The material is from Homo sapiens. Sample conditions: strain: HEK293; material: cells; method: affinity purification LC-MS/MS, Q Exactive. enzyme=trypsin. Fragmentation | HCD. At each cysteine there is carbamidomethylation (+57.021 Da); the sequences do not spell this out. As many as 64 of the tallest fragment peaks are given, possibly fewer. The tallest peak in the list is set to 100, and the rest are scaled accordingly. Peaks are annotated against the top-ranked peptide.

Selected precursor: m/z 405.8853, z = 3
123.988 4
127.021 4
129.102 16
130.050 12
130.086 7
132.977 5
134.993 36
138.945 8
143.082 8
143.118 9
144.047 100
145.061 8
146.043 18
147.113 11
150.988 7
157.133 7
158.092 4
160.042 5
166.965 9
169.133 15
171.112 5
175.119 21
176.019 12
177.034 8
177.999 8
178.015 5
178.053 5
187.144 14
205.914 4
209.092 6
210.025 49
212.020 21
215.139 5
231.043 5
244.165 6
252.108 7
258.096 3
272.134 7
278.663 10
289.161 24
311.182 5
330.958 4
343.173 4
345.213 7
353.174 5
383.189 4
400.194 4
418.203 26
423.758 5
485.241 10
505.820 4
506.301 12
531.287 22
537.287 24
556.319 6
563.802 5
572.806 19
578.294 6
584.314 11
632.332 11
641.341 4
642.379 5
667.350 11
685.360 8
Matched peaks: y1 (175.119), y2 (289.161), y3 (418.203), y4 (531.287), y5 (632.332), y9²⁺ (537.287), y10²⁺ (572.806), b2 (143.082), b5 (485.241), b6 (584.314), b7 (685.360), y1-NH3 (158.092), y2-NH3 (272.134), y3-H2O (400.194), y10-H2O²⁺ (563.802), b7-H2O (667.350), a6 (556.319), internal-ARD (343.173)
Peptide candidates: {"AAARDVTLENR": "confident, 99%"}
Modifications: none
Monoisotopic mass: 1214.6367 Da
Precursor mass error: -2.2 ppm
Explained intensity: 31%
Bond coverage: 8 of 10
From protein: Serine--tRNA ligase, cytoplasmic (SARS1, P49591)
Protein's organism: Homo sapiens
Precursor neutral mass: 1214.634 Da
Residues the ladder does not order: A3-D5